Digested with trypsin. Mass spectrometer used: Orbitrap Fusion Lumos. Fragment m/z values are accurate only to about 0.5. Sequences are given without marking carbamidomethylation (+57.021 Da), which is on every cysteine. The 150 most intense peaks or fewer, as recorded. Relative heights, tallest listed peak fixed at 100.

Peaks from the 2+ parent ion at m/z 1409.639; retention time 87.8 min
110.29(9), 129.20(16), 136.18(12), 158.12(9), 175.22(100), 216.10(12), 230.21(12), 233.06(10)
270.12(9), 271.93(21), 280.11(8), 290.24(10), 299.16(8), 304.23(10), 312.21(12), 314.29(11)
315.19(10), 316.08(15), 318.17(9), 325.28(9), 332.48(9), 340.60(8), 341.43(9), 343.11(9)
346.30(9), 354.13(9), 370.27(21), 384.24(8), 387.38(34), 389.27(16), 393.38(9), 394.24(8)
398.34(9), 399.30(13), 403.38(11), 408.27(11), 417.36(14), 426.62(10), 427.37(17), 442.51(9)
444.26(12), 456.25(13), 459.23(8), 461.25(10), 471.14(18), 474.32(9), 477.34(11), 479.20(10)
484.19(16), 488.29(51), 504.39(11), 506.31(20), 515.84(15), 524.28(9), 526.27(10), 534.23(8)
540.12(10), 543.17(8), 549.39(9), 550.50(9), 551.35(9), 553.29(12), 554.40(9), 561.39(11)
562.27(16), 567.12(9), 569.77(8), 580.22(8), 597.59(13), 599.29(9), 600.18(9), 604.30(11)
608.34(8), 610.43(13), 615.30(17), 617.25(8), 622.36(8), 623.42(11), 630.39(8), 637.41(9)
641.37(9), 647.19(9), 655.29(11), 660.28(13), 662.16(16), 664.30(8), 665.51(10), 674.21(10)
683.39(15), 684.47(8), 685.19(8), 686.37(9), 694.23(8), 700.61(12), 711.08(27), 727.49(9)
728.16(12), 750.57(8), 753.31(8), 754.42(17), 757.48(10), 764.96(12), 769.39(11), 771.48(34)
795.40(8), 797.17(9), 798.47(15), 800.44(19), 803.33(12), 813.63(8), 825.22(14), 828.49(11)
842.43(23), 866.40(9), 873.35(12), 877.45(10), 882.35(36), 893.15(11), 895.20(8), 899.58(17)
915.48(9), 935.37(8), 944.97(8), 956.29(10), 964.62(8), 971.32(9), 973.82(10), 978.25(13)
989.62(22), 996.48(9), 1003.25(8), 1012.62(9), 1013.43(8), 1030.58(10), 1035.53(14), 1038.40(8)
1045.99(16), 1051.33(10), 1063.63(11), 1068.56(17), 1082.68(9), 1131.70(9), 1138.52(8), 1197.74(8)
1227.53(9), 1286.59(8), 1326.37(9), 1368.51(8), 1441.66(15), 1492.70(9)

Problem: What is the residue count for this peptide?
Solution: The peptide is 25 residues long.

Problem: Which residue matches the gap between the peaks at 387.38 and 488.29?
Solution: The residue mass of threonine (T) is 101.05, which matches the gap of 100.91.

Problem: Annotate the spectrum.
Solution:
- 136.18: Y immonium
- 175.22: y1
- 290.24: y2 or b3-H2O
- 370.27: y3-NH3
- 387.38: y3
- 488.29: y4
- 615.30: b5
- 754.42: y7-NH3
- 771.48: y7
- 842.43: y8
- 882.35: y16 2+
- 989.62: y9
- 1131.70: y11
- 1441.66: b12
- 1492.70: y14

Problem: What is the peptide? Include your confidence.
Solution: GSYCFIPTERDDVFAAFAPGETPDR (99%)

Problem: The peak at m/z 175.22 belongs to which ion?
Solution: The peak at m/z 175.22 is the ion y1, which here means the last residue (R), charge 1+.

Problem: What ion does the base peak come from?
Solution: For m/z 175.22, the assignment is y1: the last residue (R), charge 1+.